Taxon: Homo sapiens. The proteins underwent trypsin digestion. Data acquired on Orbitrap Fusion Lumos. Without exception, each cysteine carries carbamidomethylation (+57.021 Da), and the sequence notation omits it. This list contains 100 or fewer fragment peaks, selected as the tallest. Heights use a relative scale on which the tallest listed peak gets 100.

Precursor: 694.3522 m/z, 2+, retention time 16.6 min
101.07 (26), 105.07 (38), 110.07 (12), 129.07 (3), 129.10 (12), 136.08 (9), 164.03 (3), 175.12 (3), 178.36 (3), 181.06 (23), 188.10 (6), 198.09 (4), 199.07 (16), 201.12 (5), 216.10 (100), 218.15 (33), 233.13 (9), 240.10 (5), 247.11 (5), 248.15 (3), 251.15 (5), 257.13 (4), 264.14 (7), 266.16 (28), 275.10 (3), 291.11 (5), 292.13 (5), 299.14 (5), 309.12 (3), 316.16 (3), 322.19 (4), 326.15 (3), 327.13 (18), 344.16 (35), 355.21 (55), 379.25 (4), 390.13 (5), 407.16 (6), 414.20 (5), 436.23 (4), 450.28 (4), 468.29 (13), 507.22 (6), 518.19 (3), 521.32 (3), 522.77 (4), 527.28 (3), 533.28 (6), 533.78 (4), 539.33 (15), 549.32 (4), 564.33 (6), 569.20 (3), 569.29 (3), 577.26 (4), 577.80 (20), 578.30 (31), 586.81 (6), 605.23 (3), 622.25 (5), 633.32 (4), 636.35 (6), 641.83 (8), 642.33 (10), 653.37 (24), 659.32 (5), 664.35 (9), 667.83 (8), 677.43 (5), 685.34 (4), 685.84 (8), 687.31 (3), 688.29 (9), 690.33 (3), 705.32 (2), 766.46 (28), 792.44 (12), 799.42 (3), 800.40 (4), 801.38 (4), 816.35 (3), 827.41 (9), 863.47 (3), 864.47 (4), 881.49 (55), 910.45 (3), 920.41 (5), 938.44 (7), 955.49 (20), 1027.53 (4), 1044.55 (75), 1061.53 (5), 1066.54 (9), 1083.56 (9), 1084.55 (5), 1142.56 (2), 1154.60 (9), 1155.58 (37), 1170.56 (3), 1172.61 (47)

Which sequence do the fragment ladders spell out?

For the precursor at m/z 694.3522 in charge state 2+, the neutral mass is 1386.690 Da.

We read the y series from the C-terminus, starting from water plus a proton (19.018):
y2 218.15: +199.13 = a gap that may be A + K (this step gives no order)
y3 355.21: +137.06 = H
y4 468.29: +113.08 = L/I
y5 539.33: +71.04 = A
y6 653.37: +114.04 = N
y7 766.46: +113.09 = L/I
y8 881.49: +115.03 = D
y9 1044.55: +163.06 = Y
y10 1172.61: +128.06 = Q
Last y ion to MH+: 215.09 = a gap that may be N + T, or Q + S (this step gives no order)

In the b series, reading runs from the N-terminus and begins at a proton (1.007):
b2 216.10: +215.09 = a gap that may be N + T, or Q + S (this step gives no order)
b3 344.16: +128.06 = Q
b4 507.22: +163.06 = Y
b5 622.25: +115.03 = D
b 920.41: +298.16 = residues not identified by this step
b 1170.56: +250.15 = a gap that may be H + L/I (this step gives no order)
What is left from the last b ion to MH+ less water: 199.13 = a gap that may be A + K (this step gives no order)

That gives <215.09>QYDLNALH<199.13>; these steps do not settle the rest. L stands for leucine or isoleucine, which have the same mass.

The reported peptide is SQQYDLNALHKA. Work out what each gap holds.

- SQ: calculated 215.091, observed 215.09
- KA: calculated 199.132, observed 199.13
Whole peptide: calculated 1386.689 Da, measured 1386.690.

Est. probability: 99%
Labelled peaks:
b2: 216.10
y9: 1044.55
y8: 881.49
y3: 355.21
y10: 1172.61
y10-NH3: 1155.58
b3: 344.16
y2: 218.15
y10-NH3²⁺: 578.30
y7: 766.46
internal HK: 266.16
Imm-Q: 101.07
y6: 653.37
y10-H2O²⁺: 577.80
b3-NH3: 327.13
b2-NH3: 199.07
y5: 539.33
y4: 468.29
Imm-H: 110.07
y11-NH3²⁺: 642.33
y10-H2O: 1154.60
Imm-Y: 136.08
y11-H2O²⁺: 641.83
prec-NH3²⁺: 685.84
internal QY-CO: 264.14
a2: 188.10
y10²⁺: 586.81
y6-NH3: 636.35
b4: 507.22
internal QYD: 407.16
internal QY: 292.13
y2-NH3: 201.12
b8: 920.41
b5: 622.25
internal LH: 251.15
internal DLNA: 414.20
b2-H2O: 198.09
y9-NH3: 1027.53
internal LHK: 379.25
internal QQ: 257.13
y4-H2O: 450.28
prec-H2O²⁺: 685.34
internal ALH: 322.19
internal NALH: 436.23
y8-H2O: 863.47
a3: 316.16
b5-NH3: 605.23
b10: 1170.56
b3-H2O: 326.15
a10: 1142.56